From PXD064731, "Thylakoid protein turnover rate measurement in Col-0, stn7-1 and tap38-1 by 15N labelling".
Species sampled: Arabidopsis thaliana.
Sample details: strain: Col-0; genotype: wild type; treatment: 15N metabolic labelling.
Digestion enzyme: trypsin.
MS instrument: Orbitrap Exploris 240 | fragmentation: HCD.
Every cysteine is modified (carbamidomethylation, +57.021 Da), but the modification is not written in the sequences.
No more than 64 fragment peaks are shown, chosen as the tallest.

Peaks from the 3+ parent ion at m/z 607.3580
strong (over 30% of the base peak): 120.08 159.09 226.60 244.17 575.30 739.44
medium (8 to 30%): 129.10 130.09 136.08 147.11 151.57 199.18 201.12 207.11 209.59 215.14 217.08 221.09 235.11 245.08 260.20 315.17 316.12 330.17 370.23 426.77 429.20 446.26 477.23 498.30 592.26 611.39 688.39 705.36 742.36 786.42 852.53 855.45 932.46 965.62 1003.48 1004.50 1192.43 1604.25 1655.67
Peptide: RIDLIQIIIYMGFPK (confidence 99%)
Matched intensity: 47%
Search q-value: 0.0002
From protein: Small ribosomal subunit protein uS3c (rps3, P56798)
Residues: 68-82
Precursor neutral mass: 1819.052 Da
Order not fixed by the main ion series: R1-L4, Y10-F13
Annotation: imm(F) = 120.08, b6 = 739.44, y2 = 244.17, b4 = 498.30, y7 = 855.45, imm(Y) = 136.08, b7 = 852.53, y6 = 742.36, b5 = 611.39, y1-H2O = 129.10, y1 = 147.11, b6(2+) = 370.23, b8 = 965.62, b7(2+) = 426.77, y1-NH3 = 130.09
Probably mixed in: LDFSEILADEIEADLK/3 at m/z 607.65, with y2 = 260.20, y4 = 446.26, y5 = 575.30, b5 = 592.26, y6 = 688.39, y8 = 932.46